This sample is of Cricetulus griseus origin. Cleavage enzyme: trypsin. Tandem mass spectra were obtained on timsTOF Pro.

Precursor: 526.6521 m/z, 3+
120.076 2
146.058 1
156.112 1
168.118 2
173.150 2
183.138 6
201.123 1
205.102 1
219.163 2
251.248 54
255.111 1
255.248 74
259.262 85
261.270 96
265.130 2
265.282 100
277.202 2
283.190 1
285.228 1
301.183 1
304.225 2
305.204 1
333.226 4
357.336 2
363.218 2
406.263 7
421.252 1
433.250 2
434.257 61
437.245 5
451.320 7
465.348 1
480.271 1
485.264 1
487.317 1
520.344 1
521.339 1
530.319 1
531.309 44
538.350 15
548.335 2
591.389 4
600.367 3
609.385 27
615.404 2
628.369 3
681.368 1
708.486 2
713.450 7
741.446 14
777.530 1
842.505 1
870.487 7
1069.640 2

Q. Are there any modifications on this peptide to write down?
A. Yes, namely a TMTpro tag on the N-terminus and a TMTpro tag on K9.

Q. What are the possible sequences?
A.
* (+304.21)-EPPLEVASK(+304.21) | 99%

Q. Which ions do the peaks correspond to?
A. y1 +K(+304.21) (451.320), y2 +S (538.350), y3 +A (609.385), b1 +(+304.21)-E (434.257), b2 +P (531.309), b3 +P (628.369), b4 +L (741.446), b5 +E (870.487), y2-H2O (520.344), a1 (406.263), a3 (600.367), a4 (713.450)

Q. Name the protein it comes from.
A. Sorbitol dehydrogenase (Sord, G3H0S4), residues 227 to 235.

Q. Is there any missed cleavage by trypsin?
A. None.

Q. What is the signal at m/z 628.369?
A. The signal at m/z 628.369 is annotated b3: the first 3 residues (EPP), charge 1+.